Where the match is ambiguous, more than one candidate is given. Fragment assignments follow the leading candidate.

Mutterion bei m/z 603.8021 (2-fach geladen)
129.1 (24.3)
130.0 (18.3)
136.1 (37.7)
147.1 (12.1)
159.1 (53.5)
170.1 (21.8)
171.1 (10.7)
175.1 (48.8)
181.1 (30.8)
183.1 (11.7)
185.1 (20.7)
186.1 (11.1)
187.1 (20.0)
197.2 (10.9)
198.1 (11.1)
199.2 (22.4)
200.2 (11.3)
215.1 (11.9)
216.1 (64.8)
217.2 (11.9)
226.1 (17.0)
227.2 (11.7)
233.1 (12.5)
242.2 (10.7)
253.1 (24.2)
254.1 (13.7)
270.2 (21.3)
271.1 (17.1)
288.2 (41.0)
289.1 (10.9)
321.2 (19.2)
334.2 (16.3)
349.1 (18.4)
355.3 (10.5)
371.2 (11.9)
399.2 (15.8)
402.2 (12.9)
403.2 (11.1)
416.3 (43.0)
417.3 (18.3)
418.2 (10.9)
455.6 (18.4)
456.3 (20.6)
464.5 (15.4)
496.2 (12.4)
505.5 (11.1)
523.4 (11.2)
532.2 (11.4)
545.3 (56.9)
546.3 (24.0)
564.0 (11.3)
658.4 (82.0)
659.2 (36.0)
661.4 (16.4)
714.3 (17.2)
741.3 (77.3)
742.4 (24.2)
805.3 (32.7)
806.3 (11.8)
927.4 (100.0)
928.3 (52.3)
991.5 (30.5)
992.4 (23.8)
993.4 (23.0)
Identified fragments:
y1 175.1
y2 288.2
y3 416.3
y4 545.3
y5 658.4
y6 805.3
y7 991.5
y7^2 496.2
b2 216.1
b3 402.2
y2-H2O 270.2
y3-NH3 399.2
b2-H2O 198.1
b4-NH3 532.2
imm W 159.1
y4 13C 546.3
y5 13C 659.2
y6 13C 806.3
y7 13C 992.4
Putative peptide: SQWM(ox)LEQLR
Confidence in the match: very strong
Competing matches: none
Mods: oxidation on M4 | Chemical formula: C52H83N15O16S | Bond coverage: 7 of 8 | Protein match: Syntaxin-binding protein 6 (Stxbp6, Q8R3T5) | Taxon: Mus musculus | Measured neutral mass: 1205.590 Da | Stretches of unproven order: S1-Q2

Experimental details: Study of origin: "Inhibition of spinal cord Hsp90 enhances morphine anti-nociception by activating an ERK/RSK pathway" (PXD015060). Sample from Mus musculus. The sample: material: spinal cord lysate; extract: SDS-PAGE gel slice, in-gel trypsin digest. Data acquired on Orbitrap Fusion Lumos. Fragment masses are of low resolution, good to about 0.5 m/z.